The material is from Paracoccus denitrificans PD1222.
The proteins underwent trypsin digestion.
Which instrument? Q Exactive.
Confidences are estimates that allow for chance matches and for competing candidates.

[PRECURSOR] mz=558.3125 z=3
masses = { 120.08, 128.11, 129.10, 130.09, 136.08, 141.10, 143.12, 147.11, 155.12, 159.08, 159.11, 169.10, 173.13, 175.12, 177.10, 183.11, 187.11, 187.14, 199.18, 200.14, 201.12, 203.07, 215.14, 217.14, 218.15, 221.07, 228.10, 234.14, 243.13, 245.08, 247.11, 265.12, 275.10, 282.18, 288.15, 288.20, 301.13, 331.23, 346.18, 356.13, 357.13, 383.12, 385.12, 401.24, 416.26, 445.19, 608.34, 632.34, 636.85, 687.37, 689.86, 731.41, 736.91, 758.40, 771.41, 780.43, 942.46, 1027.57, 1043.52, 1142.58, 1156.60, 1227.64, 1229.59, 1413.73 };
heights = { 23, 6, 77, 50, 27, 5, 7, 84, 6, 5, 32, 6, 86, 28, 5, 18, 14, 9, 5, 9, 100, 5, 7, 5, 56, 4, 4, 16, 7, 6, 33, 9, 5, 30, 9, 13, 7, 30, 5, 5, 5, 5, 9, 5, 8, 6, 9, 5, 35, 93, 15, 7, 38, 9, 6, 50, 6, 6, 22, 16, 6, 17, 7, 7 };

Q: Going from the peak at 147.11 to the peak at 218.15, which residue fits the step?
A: The residue matching the gap of 71.04 is alanine (A), residue mass 71.04.

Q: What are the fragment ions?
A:
129.10: y(1)-18
130.09: y(1)-17
147.11: y(1)
159.08: TG internal
159.11: SV-28 internal
169.10: SV-18 internal
173.13: a(2)
183.11: b(2)-18
187.11: SV internal
187.14: TL-28 internal
200.14: y(2)-18
201.12: b(2)
203.07: SD internal
215.14: TL internal
218.15: y(2)
282.18: b(3)-18
288.15: SVT internal
331.23: y(3)
401.24: b(4)
608.34: y(11)^2
636.85: y(12)^2
687.37: y(13)^2
736.91: y(14)^2
758.40: y(7)
771.41: y(15)-18^2
780.43: y(15)^2

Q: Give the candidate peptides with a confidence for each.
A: LSVTGSTLRPQSDLAK (almost certain)

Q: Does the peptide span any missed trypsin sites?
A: Zero missed sites.

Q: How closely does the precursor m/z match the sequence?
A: The mass error is +0.1 ppm, as the calculated m/z is 558.3125.